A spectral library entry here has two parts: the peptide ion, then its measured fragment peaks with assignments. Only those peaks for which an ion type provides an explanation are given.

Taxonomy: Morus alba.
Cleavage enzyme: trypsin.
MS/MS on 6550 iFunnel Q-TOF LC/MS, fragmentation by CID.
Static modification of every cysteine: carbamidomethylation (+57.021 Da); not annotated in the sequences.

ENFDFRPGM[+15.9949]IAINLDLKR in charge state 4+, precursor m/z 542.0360
86.096, 100 <L/I immonium>
87.055, 14 <N immonium>
102.054, 13 <a1>
104.052, 24 <M immonium>
120.079, 68 <F immonium>
175.116, 21 <y1>
226.083, 47 <b2-H2O>
373.156, 15 <b3-H2O>
436.269, 21 <y7(2+)>
452.925, 21 <y12(3+)>
504.963, 33 <y13(3+)>
531.334, 19 <y4>
553.980, 37 <y14(3+)>
592.318, 25 <y15(3+)>
641.342, 33 <y16(3+)>
758.453, 32 <y6>
Conf.: strong, 95%

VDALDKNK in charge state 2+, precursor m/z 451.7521
72.081, 100 <V immonium>
88.038, 43 <D immonium>
187.108, 74 <a2>
244.133, 23 <y2-NH3>
261.155, 50 <y2>
286.139, 42 <b3>
344.702, 27 <y6(2+)>
389.250, 10 <y3>
402.212, 48 <y7(2+)>
442.737, 13 <precursor-H2O(2+)>
504.274, 22 <y4>
617.356, 10 <y5>
671.356, 13 <y6-NH3>
688.395, 64 <y6>
785.425, 14 <y7-H2O>
786.408, 10 <y7-NH3>
803.421, 40 <y7>
Conf.: very strong, 99%

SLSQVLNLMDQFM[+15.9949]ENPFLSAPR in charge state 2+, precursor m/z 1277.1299
175.117, 19 <y1>
201.119, 15 <b2>
216.096, 13 <internal-SQ>
272.171, 66 <y2>
343.205, 65 <y3>
430.238, 100 <y4>
515.276, 20 <b5>
543.323, 53 <y5>
742.409, 17 <b7>
787.443, 63 <y7>
838.456, 12 <b8-NH3>
855.510, 24 <b8>
986.520, 20 <b9>
1268.606, 18 <precursor-NH3(2+)>
1359.660, 13 <b12-NH3>
1452.677, 15 <y12>
1567.722, 17 <y13>
1698.748, 15 <y14>
Conf.: very strong, 99%

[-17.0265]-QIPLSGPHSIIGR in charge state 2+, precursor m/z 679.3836
70.064, 86 <P immonium>
345.222, 26 <y3>
545.349, 36 <y5>
567.317, 100 <y11(2+)>
670.372, 22 <precursor-H2O(2+)>
779.451, 28 <y7>
836.470, 20 <y8>
906.473, 19 <y9-NH3>
923.509, 24 <y9>
995.522, 40 <b10-H2O>
Conf.: very strong, 99%

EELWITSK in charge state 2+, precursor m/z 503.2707
84.080, 15 <K-NH3 immonium>
86.095, 85 <L/I immonium>
159.091, 39 <W immonium>
241.082, 23 <b2-H2O>
259.091, 30 <b2>
300.166, 14 <internal-LW>
335.188, 27 <y3>
448.273, 100 <y4>
634.356, 28 <y5>
747.432, 22 <y6>
Conf.: strong, 90%